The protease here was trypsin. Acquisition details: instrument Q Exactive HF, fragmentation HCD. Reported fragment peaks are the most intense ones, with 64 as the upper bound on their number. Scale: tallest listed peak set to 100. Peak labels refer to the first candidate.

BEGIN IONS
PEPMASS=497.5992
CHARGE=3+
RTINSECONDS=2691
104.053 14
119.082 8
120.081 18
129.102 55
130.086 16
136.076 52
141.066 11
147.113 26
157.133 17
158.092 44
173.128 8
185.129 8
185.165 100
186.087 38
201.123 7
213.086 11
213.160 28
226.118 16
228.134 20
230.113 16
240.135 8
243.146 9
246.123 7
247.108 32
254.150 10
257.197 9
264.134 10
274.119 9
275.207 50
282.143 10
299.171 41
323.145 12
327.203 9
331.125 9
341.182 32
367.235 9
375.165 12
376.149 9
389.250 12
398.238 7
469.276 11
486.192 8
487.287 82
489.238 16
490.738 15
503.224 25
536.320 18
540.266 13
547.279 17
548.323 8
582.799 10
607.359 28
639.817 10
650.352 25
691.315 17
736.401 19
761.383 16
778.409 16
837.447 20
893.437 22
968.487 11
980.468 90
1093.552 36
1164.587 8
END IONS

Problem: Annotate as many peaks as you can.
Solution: y1-H2O = 129.102, y1-NH3 = 130.086, immonium Y = 136.076, y1 = 147.113, int(AL-CO) = 157.133, int(NA-CO) = 158.092, int(LS-CO) = 173.128, int(AL) = 185.129, a2 = 185.165, int(NA) = 186.087, int(LS) = 201.123, int(PD) = 213.086, b2 = 213.160, int(LN) = 228.134, y2-H2O = 257.197, y2 = 275.207, int(LNA) = 299.171, b3 = 327.203, int(SDQ) = 331.125, int(PDK) = 341.182, int(YPD) = 376.149, b4 = 398.238, y4-H2O = 469.276, y4 = 487.287, y8++ = 490.738, y9++ = 547.279, y10++ = 582.799, y11++ = 639.817, y5 = 650.352, y6-NH3 = 761.383, y6 = 778.409, y7 = 893.437, y8 = 980.468, y9 = 1093.552, y10 = 1164.587

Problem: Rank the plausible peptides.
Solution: VLNALSDQYPDKK (0.99)
Likely interfering peptide: QYTQMTEAFNKK (3+), giving y3 = 389.250, y4 = 536.320, y5 = 607.359, y6 = 736.401, y7 = 837.447, y8 = 968.487